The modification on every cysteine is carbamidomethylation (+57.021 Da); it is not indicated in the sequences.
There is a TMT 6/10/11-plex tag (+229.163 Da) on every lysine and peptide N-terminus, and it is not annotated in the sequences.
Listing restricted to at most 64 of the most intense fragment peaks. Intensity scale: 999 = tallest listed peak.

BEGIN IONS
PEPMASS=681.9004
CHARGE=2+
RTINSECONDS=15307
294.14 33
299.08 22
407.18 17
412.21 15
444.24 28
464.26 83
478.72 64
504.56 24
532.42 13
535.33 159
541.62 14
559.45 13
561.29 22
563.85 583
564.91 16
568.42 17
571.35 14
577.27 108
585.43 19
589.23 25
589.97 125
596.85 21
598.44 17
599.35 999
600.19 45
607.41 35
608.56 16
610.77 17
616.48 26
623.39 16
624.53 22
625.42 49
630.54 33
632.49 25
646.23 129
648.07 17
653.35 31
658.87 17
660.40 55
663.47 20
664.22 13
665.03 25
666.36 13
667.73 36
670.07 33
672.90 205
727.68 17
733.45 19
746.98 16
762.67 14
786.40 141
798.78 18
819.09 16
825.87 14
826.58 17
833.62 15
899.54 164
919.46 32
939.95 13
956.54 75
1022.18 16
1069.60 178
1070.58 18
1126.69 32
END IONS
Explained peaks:
ion	m/z
y3	294.14
b2	444.24
y5	464.26
y6	577.27
precursor-H2O²⁺	672.90
b5	786.40
b6	899.54
y9	919.46
b7	956.54
b8	1069.60
b8 M+1	1070.58
b9	1126.69
Candidates:
- TIWGVLGLGAF (prob. 0.99)
Mods: only the fixed ones; Calculated mass: 1361.7910 Da; Share of listed intensity explained: 26%; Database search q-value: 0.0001; Measured neutral mass: 1361.786 Da; Specificity: one end was not made by the enzyme

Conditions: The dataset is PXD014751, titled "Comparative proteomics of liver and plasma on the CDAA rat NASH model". The sample was obtained from Rattus norvegicus. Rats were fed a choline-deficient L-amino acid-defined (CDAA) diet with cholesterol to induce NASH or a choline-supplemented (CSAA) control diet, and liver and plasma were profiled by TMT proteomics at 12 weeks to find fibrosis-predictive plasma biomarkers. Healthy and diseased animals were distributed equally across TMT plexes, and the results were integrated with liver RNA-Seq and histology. Proteolytic enzyme: trypsin. Spectra were recorded on Orbitrap Fusion Lumos using CID fragmentation. Fragment tolerance: 0.5 m/z.